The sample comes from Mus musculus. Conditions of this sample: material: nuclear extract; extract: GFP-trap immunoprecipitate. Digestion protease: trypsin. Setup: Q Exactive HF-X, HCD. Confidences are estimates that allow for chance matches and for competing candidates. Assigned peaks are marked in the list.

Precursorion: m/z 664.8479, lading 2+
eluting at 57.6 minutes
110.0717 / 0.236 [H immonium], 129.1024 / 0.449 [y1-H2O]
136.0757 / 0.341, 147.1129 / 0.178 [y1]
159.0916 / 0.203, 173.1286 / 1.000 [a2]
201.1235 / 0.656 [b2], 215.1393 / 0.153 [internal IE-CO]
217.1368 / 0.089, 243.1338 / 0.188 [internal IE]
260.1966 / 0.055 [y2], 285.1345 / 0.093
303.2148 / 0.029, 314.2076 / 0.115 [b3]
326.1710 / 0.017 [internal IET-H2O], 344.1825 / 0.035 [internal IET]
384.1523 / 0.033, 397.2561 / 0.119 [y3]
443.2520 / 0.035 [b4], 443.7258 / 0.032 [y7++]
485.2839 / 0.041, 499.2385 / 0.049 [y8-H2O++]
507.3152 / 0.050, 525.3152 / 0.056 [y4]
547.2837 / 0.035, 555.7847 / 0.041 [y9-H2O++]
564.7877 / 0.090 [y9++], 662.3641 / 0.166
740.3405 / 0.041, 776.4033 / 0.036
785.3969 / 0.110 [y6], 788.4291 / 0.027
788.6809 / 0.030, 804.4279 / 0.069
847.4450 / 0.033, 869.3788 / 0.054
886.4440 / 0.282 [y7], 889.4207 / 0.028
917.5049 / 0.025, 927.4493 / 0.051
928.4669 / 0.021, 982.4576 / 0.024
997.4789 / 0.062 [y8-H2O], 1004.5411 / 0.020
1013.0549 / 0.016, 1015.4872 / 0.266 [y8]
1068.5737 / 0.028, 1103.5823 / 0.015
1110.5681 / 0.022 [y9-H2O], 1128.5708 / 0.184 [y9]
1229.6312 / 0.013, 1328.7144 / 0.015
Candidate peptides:
1. SIIETMEQHLK (confident, 99%)
PTMs: none
Molecular formula: C57H97N15O19S
Theoretical neutral mass: 1327.6806 Da
Share of listed intensity explained: 73%
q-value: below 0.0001
From protein: Methylcytosine dioxygenase TET2 (Tet2, Q4JK59)
Protein positions: 968-978